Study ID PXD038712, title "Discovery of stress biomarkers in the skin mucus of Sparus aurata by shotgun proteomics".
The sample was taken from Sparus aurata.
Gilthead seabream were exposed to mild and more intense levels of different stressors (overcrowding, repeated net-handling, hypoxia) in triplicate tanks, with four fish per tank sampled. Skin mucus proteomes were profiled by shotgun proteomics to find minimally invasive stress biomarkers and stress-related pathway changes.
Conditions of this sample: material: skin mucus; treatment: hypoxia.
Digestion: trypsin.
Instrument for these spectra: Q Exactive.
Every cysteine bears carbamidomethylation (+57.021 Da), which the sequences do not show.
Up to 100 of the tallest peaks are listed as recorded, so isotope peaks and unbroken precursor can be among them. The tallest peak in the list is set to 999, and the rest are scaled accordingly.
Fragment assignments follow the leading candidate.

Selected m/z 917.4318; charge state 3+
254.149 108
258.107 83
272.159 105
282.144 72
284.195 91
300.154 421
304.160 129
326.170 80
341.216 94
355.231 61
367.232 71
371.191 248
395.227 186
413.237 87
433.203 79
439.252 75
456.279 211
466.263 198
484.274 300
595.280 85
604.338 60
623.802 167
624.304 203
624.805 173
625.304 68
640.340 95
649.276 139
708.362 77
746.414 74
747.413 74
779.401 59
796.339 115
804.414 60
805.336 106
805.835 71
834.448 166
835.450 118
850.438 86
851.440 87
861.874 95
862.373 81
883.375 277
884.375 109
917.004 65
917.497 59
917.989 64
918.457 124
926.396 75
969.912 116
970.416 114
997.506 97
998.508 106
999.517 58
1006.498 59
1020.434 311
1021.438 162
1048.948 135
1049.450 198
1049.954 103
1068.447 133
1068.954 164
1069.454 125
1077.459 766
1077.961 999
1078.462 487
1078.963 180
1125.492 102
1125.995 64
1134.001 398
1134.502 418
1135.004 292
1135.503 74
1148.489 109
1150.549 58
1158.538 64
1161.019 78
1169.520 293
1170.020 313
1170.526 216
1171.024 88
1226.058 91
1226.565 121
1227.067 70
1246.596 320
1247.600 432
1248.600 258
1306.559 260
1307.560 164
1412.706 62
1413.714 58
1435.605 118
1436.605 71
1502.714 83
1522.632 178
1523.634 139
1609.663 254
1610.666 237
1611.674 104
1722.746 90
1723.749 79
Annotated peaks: 304.160 [y(2)] | 433.203 [y(3)] | 649.276 [y(5)] | 796.339 [y(6)] | 883.375 [y(7)] | 1020.434 [y(8)] | 1148.489 [y(9)] | 1306.559 [y(11)] | 1435.605 [y(12)] | 1522.632 [y(13)] | 1609.663 [y(14)] | 805.336 [y(14)^2+] | 1722.746 [y(15)] | 861.874 [y(15)^2+] | 926.396 [y(16)^2+] | 969.912 [y(17)^2+] | 1048.948 [y(19)^2+] | 1077.459 [y(20)^2+] | 1134.001 [y(21)^2+] | 1169.520 [y(22)^2+] | 1226.058 [y(23)^2+] | 300.154 [b(3)] | 413.237 [b(4)] | 484.274 [b(5)] | 1068.447 [y(20)-H2O^2+] | 1125.492 [y(21)-NH3^2+] | 282.144 [b(3)-H2O] | 395.227 [b(4)-H2O] | 466.263 [b(5)-H2O] | 272.159 [a(3)] | 456.279 [a(5)] | 284.195 [internal GIL] | 355.231 [internal GILA] | 805.835 [y(14)^2+ 13C] | 862.373 [y(15)^2+ 13C] | 884.375 [y(7) 13C] | 970.416 [y(17)^2+ 13C] | 1021.438 [y(8) 13C] | 1049.450 [y(19)^2+ 13C] | 1049.954 [y(19)^2+ 13C2] | 1068.954 [y(20)-H2O^2+ 13C] | 1069.454 [y(20)-H2O^2+ 13C2] | 1077.961 [y(20)^2+ 13C] | 1078.462 [y(20)^2+ 13C2] | 1078.963 [y(20)^2+ 13C3] | 1125.995 [y(21)-NH3^2+ 13C] | 1134.502 [y(21)^2+ 13C] | 1135.004 [y(21)^2+ 13C2] | 1135.503 [y(21)^2+ 13C3] | 1170.020 [y(22)^2+ 13C] | 1170.526 [y(22)^2+ 13C2] | 1171.024 [y(22)^2+ 13C3] | 1226.565 [y(23)^2+ 13C] | 1227.067 [y(23)^2+ 13C2] | 1307.560 [y(11) 13C] | 1436.605 [y(12) 13C] | 1523.634 [y(13) 13C] | 1610.666 [y(14) 13C] | 1611.674 [y(14) 13C2] | 1723.749 [y(15) 13C]
Candidates:
1. EGILAIGGTSELSSEGTQHSFSEEER (99%)
Molecular formula: C114H180N32O47
Calculated mass: 2749.2679 Da
Precursor error: +2.1 ppm
Bond coverage: 19 of 25
Protein match: Plastin-3 (PLS3, A0A671X3I5)
Position in protein: 100-125
Observed mass: 2749.274 Da
Stretches of unproven order: E1-I3, G8-T9, G16-T17, S22-E23, E25-R26